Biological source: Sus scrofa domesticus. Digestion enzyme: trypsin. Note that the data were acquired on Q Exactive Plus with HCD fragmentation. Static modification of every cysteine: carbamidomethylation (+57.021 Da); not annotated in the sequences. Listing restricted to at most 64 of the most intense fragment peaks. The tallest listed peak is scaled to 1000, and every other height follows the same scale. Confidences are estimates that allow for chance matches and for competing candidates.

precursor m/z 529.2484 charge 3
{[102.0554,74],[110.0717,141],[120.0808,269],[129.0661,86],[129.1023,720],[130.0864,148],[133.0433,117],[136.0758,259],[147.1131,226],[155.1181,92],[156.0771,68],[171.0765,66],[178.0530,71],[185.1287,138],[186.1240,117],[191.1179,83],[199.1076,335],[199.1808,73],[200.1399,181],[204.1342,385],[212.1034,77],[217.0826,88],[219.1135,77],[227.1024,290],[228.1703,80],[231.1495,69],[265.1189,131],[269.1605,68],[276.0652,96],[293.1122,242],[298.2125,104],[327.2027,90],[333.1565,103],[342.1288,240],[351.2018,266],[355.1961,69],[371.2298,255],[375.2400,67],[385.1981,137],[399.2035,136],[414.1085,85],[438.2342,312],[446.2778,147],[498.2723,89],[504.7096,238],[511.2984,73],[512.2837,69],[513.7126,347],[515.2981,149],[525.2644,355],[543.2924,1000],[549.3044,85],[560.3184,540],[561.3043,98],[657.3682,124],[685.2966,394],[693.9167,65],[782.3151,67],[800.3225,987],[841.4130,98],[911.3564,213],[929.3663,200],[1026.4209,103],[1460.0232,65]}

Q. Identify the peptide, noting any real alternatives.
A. KVFANPEDCSSFGK
P(correct): 0.99

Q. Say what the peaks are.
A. 147.1131 = y1, 204.1342 = y2, 351.2018 = y3, 438.2342 = y4, 525.2644 = y5, 685.2966 = y6, 800.3225 = y7, 929.3663 = y8, 1026.4209 = y9, 513.7126 = y9^2, 228.1703 = b2, 375.2400 = b3, 446.2778 = b4, 560.3184 = b5, 657.3682 = b6, 129.1023 = y1-H2O, 130.0864 = y1-NH3, 186.1240 = y2-H2O, 782.3151 = y7-H2O, 911.3564 = y8-H2O, 504.7096 = y9-H2O^2, 543.2924 = b5-NH3, 385.1981 = b7-NH3^2, 191.1179 = FA-CO internal, 199.1076 = PE-CO internal, 212.1034 = NP internal, 219.1135 = FA internal, 227.1024 = PE internal, 276.0652 = DC internal, 333.1565 = FAN internal, 342.1288 = PED internal, 102.0554 = immonium E, 120.0808 = immonium F, 133.0433 = immonium C(cam)

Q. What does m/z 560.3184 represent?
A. Ion: b5. m/z: 560.3184. Corresponds to the first 5 residues (KVFAN), charge 1+.